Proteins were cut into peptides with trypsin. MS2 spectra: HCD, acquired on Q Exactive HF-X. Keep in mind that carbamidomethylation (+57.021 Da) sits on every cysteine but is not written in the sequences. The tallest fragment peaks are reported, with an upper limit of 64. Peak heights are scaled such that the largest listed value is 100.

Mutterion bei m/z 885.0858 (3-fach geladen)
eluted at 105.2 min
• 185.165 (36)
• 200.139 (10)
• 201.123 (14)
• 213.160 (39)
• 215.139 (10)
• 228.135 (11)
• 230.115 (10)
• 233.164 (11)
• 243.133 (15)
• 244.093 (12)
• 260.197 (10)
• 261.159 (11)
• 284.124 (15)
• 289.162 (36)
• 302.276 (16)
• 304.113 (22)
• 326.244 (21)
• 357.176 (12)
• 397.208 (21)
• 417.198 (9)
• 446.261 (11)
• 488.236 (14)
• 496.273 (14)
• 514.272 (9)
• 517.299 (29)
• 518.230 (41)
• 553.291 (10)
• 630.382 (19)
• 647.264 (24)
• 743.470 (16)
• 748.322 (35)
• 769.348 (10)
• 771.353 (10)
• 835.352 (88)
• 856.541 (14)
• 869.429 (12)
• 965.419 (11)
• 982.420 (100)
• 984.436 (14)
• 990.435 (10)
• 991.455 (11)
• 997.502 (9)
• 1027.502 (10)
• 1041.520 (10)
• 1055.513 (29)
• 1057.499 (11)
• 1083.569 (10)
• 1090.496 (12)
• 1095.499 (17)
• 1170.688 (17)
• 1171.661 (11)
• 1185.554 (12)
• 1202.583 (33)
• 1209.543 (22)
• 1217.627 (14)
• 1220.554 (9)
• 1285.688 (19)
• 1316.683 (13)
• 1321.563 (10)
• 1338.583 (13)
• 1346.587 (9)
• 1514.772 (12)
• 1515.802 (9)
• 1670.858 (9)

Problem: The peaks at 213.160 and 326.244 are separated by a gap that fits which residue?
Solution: The gap is 113.084, which matches leucine or isoleucine (L/I), residue mass 113.084.

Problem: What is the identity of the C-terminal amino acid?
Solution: R = arginine.

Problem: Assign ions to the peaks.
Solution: y2 +NR at 289.162, y5 +GGD at 518.230, y6 +E at 647.264, y7 +T at 748.322, y8 +S at 835.352, y9 +F at 982.420, y10 +L at 1095.499, y11 +N at 1209.543, y12 +E at 1338.583, b2 +VI at 213.160, b3 +L at 326.244, b9 at 869.429, b10 +W at 1055.513, b11 +F at 1202.583, y12-NH3 at 1321.563, b11-NH3 at 1185.554, a2 at 185.165, internal NL-CO at 200.139, internal LE-CO at 215.139, internal NL at 228.135, internal FL-CO at 233.164, internal LE at 243.133, internal EN at 244.093, internal FL at 261.159, internal LEN at 357.176

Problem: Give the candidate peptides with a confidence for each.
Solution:
1) VILAGQGDDWFLENLFSTEGGDNR (99%)
Another precursor seems to contribute: TSDIAPGELVGVTQDGQELLIAADLK, 3+, precursor 885.14. Ions: y2 at 260.197, b3 at 304.113, b4 at 417.198, y4 at 446.261, b5 at 488.236, y5 at 517.299, y6 at 630.382, b8 at 771.353, y12 at 1285.688